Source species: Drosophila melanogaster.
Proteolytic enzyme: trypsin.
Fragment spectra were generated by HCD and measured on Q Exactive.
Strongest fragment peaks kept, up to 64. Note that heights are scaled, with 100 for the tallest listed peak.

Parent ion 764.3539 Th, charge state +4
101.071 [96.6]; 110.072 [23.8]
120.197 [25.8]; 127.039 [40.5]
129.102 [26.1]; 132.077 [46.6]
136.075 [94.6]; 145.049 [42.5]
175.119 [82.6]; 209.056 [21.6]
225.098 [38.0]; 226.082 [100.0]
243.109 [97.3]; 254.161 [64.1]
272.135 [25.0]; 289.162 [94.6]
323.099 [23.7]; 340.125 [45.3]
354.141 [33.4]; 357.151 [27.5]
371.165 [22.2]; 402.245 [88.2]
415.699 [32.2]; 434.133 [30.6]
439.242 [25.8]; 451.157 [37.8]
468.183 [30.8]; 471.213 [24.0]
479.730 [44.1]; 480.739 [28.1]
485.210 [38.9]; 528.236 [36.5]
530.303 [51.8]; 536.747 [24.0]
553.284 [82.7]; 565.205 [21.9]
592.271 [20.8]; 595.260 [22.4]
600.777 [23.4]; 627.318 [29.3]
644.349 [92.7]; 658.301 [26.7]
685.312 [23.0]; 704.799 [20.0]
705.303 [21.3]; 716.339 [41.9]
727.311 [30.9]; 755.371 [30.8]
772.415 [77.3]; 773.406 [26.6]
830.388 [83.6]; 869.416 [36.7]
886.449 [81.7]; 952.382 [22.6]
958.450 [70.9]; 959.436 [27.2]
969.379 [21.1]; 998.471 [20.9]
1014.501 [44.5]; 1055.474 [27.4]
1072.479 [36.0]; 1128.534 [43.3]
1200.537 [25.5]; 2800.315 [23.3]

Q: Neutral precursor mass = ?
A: 3053.386 Da, the result of (m/z minus 1.00728) times 4.

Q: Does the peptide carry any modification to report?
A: No, nothing to report.

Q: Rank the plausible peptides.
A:
1) RPGQNYNQNQNQNQNQNQNQNQLNR [0.99]

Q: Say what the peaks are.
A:
| m/z | ion |
|---|---|
| 175.119 | y1 |
| 289.162 | y2 |
| 402.245 | y3 |
| 530.303 | y4 |
| 644.349 | y5 |
| 772.415 | y6 |
| 886.449 | y7 |
| 1014.501 | y8 |
| 254.161 | b2 |
| 439.242 | b4 |
| 553.284 | b5 |
| 716.339 | b6 |
| 830.388 | b7 |
| 415.699 | b7²⁺ |
| 958.450 | b8 |
| 479.730 | b8²⁺ |
| 1072.479 | b9 |
| 536.747 | b9²⁺ |
| 1200.537 | b10 |
| 600.777 | b10²⁺ |
| 272.135 | y2-NH3 |
| 627.318 | y5-NH3 |
| 755.371 | y6-NH3 |
| 869.416 | y7-NH3 |
| 471.213 | b8-NH3²⁺ |
| 1055.474 | b9-NH3 |
| 528.236 | b9-NH3²⁺ |
| 592.271 | b10-NH3²⁺ |
| 243.109 | internal QN |
| 357.151 | internal NQN |
| 371.165 | internal QNQ |
| 485.210 | internal NQNQ |
| 101.071 | imm Q |
| 136.075 | imm Y |

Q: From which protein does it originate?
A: peptidylprolyl isomerase (Moca-cyp, Q8IGV4), residues 585 to 609.

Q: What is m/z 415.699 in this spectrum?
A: Identity of m/z 415.699: b7²⁺ - the first 7 residues (RPGQNYN), charge 2+.